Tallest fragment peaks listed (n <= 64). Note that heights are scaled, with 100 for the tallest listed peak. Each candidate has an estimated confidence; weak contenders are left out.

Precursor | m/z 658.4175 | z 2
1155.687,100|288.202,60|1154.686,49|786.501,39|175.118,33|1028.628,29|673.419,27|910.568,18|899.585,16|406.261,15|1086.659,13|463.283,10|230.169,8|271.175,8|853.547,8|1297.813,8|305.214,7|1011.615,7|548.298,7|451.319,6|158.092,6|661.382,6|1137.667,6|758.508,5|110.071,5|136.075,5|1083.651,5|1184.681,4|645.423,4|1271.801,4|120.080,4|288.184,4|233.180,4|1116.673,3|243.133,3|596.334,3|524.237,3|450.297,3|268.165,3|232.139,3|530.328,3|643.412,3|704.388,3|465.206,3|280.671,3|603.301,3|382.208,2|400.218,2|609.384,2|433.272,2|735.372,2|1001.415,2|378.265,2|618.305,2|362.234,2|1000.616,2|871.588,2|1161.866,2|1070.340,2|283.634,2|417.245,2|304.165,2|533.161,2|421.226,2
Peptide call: [TMTpro]-TGPLLIELR
Posterior probability: 99%
Molecular formula: C54[13C]7H107N13[15N]2O16
Share of listed intensity explained: 50%
Source protein: Calpain-7 (Capn7, Q9R1S8)
Location: 724-732
Ions assigned: y1-NH3 at 158.092 | y1 at 175.118 | int(IE) at 243.133 | int(GPL) at 268.165 | y2-NH3 at 271.175 | y2 at 288.202 | tag ion at 305.214 | a1 at 378.265 | y3-NH3 at 400.218 | b1 at 406.261 | y3 at 417.245 | b2 at 463.283 | y4 at 530.328 | y5 at 643.412 | a4 at 645.423 | b4 at 673.419 | a5 at 758.508 | b5 at 786.501 | y7 at 853.547 | a6 at 871.588 | b6 at 899.585 | y8 at 910.568 | b7 at 1028.628

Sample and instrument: Sample from Mus musculus. Sample conditions: strain: C57BL/6J; genotype: wild type; mixed in run: ages 6, 15, 24 and 30 months. Digestion enzyme: trypsin. Instrument: Orbitrap Fusion Lumos.